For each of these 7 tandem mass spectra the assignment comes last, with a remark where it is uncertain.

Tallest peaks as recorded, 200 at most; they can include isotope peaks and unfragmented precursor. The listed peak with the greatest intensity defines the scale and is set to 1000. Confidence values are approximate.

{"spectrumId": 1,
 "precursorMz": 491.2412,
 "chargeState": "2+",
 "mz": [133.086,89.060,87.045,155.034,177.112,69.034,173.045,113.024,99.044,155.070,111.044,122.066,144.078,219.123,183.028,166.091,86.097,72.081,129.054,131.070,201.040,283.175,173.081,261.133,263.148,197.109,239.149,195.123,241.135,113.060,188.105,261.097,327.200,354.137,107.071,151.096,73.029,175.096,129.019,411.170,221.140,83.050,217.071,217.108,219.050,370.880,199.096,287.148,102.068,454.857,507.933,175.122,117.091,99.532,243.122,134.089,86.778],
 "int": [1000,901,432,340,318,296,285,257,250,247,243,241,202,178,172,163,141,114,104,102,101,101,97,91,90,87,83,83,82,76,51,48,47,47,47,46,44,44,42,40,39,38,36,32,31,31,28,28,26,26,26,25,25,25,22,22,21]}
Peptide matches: no reliable match

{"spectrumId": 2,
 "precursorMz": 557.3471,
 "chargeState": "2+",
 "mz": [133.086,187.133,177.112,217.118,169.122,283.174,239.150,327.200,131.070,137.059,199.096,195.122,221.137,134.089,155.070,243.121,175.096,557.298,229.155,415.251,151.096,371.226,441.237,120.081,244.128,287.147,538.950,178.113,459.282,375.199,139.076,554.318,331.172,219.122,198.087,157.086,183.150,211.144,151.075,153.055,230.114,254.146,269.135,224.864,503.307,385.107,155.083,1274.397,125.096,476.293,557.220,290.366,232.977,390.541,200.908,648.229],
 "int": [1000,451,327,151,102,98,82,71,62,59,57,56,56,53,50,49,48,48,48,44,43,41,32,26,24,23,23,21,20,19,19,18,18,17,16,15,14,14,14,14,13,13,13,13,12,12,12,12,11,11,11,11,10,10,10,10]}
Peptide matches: no confident match

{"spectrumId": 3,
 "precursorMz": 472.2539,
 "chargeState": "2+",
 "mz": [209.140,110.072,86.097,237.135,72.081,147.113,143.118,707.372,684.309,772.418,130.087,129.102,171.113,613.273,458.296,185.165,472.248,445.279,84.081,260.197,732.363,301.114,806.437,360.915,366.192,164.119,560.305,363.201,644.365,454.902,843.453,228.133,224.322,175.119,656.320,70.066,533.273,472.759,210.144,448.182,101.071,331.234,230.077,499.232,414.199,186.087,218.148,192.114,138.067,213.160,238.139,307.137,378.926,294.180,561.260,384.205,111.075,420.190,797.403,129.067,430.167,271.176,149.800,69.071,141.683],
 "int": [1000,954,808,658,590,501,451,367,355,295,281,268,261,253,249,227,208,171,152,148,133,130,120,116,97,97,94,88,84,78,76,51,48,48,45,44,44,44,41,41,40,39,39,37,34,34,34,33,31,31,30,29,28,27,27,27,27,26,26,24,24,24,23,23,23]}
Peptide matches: unidentified

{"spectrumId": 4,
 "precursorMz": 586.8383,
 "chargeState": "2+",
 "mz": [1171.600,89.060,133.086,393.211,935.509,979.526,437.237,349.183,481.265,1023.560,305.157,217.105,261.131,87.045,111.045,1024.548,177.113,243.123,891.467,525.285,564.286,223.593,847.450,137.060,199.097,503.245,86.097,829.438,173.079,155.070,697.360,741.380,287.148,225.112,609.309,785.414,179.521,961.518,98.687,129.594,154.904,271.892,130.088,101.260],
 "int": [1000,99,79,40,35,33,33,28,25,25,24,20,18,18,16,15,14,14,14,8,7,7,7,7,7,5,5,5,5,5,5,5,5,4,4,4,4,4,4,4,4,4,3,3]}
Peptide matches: no reliable match

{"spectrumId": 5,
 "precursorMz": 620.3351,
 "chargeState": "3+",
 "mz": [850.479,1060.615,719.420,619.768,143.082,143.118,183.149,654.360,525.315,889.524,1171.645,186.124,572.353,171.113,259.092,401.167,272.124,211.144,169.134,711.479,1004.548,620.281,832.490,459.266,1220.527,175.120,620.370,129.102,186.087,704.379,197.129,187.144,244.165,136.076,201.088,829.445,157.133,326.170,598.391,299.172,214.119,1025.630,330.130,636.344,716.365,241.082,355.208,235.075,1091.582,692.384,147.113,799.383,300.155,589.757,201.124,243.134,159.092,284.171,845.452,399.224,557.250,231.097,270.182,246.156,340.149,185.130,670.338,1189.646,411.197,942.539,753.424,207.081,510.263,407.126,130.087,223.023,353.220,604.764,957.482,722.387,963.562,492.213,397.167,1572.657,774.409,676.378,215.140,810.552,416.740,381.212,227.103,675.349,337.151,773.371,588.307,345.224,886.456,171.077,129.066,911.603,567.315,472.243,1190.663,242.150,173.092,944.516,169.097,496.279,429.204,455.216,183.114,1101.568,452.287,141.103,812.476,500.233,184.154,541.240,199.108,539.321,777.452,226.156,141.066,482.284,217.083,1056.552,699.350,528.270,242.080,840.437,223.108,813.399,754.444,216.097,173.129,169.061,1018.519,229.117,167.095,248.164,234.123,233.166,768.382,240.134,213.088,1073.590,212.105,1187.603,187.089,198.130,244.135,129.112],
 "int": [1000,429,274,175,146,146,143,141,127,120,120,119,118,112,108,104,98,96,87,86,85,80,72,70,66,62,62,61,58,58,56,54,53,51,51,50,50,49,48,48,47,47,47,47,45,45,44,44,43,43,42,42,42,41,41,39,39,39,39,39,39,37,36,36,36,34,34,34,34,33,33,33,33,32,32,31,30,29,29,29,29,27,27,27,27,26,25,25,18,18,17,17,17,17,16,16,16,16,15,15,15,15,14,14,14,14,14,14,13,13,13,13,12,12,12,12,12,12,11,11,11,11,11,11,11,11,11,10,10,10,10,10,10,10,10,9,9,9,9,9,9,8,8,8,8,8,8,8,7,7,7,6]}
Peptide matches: unidentified

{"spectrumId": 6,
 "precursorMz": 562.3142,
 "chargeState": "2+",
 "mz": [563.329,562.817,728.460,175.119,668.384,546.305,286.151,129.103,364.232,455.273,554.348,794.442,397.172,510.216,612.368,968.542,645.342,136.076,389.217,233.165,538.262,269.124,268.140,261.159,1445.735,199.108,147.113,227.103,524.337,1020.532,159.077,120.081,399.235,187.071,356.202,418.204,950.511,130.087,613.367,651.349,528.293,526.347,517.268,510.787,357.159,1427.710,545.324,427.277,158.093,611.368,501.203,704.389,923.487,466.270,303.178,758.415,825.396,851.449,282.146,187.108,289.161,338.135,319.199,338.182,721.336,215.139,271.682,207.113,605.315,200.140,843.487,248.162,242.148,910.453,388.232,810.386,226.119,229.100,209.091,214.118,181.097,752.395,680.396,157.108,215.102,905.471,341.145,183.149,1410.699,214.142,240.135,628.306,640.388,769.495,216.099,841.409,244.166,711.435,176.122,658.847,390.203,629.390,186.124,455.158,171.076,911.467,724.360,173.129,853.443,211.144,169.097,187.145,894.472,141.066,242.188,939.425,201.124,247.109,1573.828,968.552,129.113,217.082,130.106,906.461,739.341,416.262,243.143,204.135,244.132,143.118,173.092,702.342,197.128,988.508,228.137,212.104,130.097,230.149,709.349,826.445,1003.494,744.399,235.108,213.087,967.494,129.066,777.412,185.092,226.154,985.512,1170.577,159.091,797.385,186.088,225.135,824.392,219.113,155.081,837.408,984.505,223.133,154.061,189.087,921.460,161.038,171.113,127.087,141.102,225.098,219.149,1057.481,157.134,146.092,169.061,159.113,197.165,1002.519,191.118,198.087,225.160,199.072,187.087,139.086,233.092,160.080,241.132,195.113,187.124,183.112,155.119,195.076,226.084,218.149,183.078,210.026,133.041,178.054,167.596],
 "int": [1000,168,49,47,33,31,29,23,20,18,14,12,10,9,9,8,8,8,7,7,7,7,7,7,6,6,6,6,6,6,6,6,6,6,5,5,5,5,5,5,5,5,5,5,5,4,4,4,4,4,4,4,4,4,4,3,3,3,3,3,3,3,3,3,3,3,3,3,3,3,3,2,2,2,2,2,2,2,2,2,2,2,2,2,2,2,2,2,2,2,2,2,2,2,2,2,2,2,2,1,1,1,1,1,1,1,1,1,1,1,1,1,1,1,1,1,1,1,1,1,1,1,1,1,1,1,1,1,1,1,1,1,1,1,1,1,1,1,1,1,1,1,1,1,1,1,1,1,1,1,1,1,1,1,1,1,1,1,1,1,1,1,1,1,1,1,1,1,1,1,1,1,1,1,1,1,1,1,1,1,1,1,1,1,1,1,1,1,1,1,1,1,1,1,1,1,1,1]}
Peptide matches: no reliable match

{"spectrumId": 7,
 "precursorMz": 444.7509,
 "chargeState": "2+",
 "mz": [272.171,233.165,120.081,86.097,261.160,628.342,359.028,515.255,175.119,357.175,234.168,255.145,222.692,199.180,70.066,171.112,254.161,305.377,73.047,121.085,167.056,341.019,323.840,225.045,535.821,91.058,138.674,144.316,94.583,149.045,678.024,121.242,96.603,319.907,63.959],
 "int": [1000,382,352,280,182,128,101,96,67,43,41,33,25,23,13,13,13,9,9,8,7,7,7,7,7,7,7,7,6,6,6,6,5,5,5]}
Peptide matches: {"FLIGADPR": "85%"}
Labelled peaks: 70.07 -> P immonium; 86.10 -> L/I immonium; 120.08 -> F immonium; 121.09 -> F immonium iso1; 171.11 -> int. IG; 175.12 -> y1; 233.17 -> a2; 234.17 -> a2 iso1; 254.16 -> y2-H2O; 255.15 -> y2-NH3; 261.16 -> b2; 272.17 -> y2; 357.18 -> int. IGAD; 515.26 -> y5; 628.34 -> y6

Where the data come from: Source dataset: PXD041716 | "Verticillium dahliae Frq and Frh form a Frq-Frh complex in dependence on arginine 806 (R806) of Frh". The biological material was derived from Verticillium dahliae JR2. Digestion enzyme: trypsin. The peptides were measured on Q Exactive HF. Processing: isotope clusters collapsed and converted to charge 1; other peaks left as measured.